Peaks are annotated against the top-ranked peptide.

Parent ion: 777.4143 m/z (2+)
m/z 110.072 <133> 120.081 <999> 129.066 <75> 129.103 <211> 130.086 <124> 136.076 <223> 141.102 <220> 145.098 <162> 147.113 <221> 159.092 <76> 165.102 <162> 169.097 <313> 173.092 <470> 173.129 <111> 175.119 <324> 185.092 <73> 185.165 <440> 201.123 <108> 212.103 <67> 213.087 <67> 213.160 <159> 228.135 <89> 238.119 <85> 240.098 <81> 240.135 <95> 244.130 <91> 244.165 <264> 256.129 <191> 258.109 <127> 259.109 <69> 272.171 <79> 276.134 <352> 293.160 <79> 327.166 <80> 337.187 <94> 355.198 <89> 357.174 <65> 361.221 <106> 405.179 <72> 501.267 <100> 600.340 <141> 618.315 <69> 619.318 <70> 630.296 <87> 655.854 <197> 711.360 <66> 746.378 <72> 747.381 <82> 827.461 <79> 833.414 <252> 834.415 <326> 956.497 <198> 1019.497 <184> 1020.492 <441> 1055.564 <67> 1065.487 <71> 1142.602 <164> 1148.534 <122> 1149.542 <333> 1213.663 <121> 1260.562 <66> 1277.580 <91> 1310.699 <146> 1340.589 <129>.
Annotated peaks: 147.11 is y1 +K, 244.17 is y2 +P, 501.27 is y4 +EQ, 600.34 is y5 +V, 827.46 is y7 +QV, 956.50 is y8 +E, 1055.56 is y9 +V, 1142.60 is y10 +S, 1213.66 is y11 +A, 1310.70 is y12 +P, 655.85 is y12^2, 173.09 is b2 +TA, 244.13 is b3 +A, 129.10 is y1-H2O, 130.09 is y1-NH3, 355.20 is y3-NH3, 145.10 is a2, 238.12 is int. PAS-H2O, 240.14 is int. AAP, 256.13 is int. PAS, 327.17 is int. APAS, 357.17 is int. VEQ
Peptide call: TAAPASVEQVVEQPK, secure
Modified residues: none | Precursor mass error: +2.8 ppm | Bonds covered: 11 of 14 | Precursor neutral mass: 1552.814 Da

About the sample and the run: Species in the dataset: Caenorhabditis elegans and Homo sapiens. Digestion of the proteins employed trypsin. Setup: Q Exactive HF, HCD.